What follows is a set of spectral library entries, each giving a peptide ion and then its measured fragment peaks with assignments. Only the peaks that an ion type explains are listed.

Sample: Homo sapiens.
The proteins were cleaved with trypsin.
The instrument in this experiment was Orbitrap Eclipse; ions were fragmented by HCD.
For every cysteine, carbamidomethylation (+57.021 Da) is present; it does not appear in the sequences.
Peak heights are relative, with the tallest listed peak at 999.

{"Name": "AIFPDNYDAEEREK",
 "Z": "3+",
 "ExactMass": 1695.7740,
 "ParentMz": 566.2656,
 "peak_list": {"120.081": [999, "F immonium"],"129.102": [426, "y1-H2O"],"136.075": [466, "Y immonium"],"147.113": [219, "y1"],"157.134": [651, "a2"],"185.128": [205, "b2"],"455.866": [130, "y11+++"],"504.890": [143, "y12+++"],"577.269": [131, "y9++"],"634.771": [164, "y10++"],"674.781": [159, "y11-NH3++"],"683.293": [710, "y11++"],"756.833": [234, "y12++"],"761.372": [264, "y6"],"876.410": [305, "y7"],"1153.504": [162, "y9"]}}
ID confidence: 99%

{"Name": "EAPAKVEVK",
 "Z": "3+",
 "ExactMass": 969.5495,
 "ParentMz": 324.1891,
 "peak_list": {"129.102": [657, "y1-H2O"],"130.087": [145, "y1-NH3"],"147.113": [252, "y1"],"183.076": [279, "b2-H2O"],"246.181": [207, "y2"],"257.497": [999, "y7+++"],"337.215": [242, "y6++"],"385.741": [463, "y7++"],"474.293": [288, "y4"],"602.387": [178, "y5"],"673.422": [281, "y6"]}}
ID confidence: 99%

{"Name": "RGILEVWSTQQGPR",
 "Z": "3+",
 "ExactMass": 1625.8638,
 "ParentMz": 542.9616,
 "peak_list": {"159.091": [987, "W immonium"],"175.119": [195, "y1"],"199.180": [223, "internal IL-CO"],"227.173": [222, "internal IL"],"329.191": [162, "y3"],"457.243": [280, "y4"],"569.335": [999, "b5"],"585.313": [238, "y5"],"640.412": [398, "a6"],"668.408": [775, "b6"],"686.359": [356, "y6"],"773.386": [997, "y7"],"854.493": [145, "b7"]}}
ID confidence: 99%

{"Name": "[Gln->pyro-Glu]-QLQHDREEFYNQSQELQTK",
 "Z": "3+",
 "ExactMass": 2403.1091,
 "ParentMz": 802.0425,
 "peak_list": {"120.081": [355, "F immonium"],"129.102": [230, "y1-H2O"],"130.086": [160, "y1-NH3"],"136.076": [498, "Y immonium"],"147.113": [272, "y1"],"248.160": [377, "y2"],"359.189": [159, "y3-NH3"],"510.227": [774, "b8++"],"583.763": [999, "b9++"],"618.344": [237, "y5"],"665.290": [173, "b10++"],"665.794": [254, "b10++ iso1"],"722.315": [670, "b11++"],"746.408": [223, "y6"],"786.341": [289, "b12++"],"796.030": [154, "precursor-H2O+++"],"796.365": [495, "precursor-NH3+++"],"833.438": [896, "y7"],"944.463": [168, "y8-NH3"],"949.416": [199, "b15-H2O++"],"958.425": [263, "b15++"],"1019.453": [341, "b8"],"1166.505": [618, "b9"],"1329.594": [280, "b10"]}}
ID confidence: 99%

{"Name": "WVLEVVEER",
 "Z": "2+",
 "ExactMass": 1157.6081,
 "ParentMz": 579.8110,
 "peak_list": {"159.091": [222, "W immonium"],"175.119": [152, "y1"],"258.160": [601, "a2"],"286.154": [157, "b2"],"304.161": [102, "y2"],"342.202": [58, "internal VLE"],"532.276": [117, "y4"],"631.339": [226, "y5"],"760.380": [354, "y6"],"855.470": [81, "b7"],"873.464": [999, "y7"],"972.538": [232, "y8"]}}
ID confidence: 99%